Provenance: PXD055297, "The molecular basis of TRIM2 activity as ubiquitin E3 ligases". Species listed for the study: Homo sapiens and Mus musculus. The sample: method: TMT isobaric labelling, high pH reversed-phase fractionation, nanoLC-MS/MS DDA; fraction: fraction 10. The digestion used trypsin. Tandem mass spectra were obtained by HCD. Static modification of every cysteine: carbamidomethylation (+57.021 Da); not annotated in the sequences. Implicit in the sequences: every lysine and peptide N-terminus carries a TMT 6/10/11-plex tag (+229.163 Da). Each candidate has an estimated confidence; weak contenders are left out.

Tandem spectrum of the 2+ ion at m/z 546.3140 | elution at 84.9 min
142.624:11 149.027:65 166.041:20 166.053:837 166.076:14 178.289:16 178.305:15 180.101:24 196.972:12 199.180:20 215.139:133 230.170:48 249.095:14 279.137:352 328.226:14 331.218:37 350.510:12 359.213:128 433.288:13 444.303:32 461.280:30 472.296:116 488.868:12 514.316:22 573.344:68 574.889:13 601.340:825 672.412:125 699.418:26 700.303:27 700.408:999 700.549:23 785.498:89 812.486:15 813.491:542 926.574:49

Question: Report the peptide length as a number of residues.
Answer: Number of residues: 7.

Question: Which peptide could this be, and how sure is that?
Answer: {"ELEVLLM[+15.9949]": 0.99}

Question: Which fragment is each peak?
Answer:
166.053,y1
279.137,y2
359.213,b1
472.296,b2
601.340,b3
700.408,b4
813.491,b5
926.574,b6
215.139,y2-CH4SO
331.218,a1
444.303,a2
573.344,a3
672.412,a4
785.498,a5
514.316,parent-CH4SO++
230.170,cleaved tag

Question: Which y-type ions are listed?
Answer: y1 and y2.

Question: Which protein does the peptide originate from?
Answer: Large ribosomal subunit protein eL32 (RPL32, P62910, Homo sapiens), residues 84 to 90 (shared; other genes: 1).

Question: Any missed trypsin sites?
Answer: None present.